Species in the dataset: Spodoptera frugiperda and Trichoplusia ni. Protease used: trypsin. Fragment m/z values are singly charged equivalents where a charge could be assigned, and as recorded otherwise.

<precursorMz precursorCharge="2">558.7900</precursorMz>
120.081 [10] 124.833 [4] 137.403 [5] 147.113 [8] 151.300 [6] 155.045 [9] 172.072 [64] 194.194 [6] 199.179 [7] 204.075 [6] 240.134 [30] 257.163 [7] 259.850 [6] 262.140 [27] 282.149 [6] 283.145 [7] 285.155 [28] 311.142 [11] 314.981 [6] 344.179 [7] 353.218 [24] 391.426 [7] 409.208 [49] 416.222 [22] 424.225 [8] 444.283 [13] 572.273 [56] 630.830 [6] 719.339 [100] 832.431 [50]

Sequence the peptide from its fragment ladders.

The precursor's neutral mass is 1115.565 Da, given m/z 558.7900 and charge 2+.

Starting from water plus a proton (19.018), the y series reads from the C-terminus:
y1 147.113: +128.095 = K
y2 262.140: +115.027 = D
y3 409.208: +147.068 = F
y4 572.273: +163.065 = Y
y5 719.339: +147.066 = F
y6 832.431: +113.092 = L/I
Intact peptide (MH+) less the final y ion: 284.14 = tentatively F + H, or Q + R, order unknown

Stepping through the b ions from the N-terminus, beginning from a proton (1.007):
b2 172.072: +171.065 = tentatively G + N, order unknown
b3 285.155: +113.083 = L/I

The steps fix <171.065>LLFYFDK, where a mass stands for residues that they leave open. Mass does not tell L from I, so L stands for either.

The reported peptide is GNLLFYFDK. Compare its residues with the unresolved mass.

171.065 = GN (calculated 171.064)
Whole peptide: calculated 1115.565 Da, measured 1115.565.

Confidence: 0.99
Annotated peaks: 147.113 -> y1, 262.140 -> y2, 409.208 -> y3, 572.273 -> y4, 719.339 -> y5, 832.431 -> y6, 172.072 -> b2, 285.155 -> b3, 155.045 -> b2-NH3, 257.163 -> a3, 424.225 -> int LFY, 120.081 -> imm F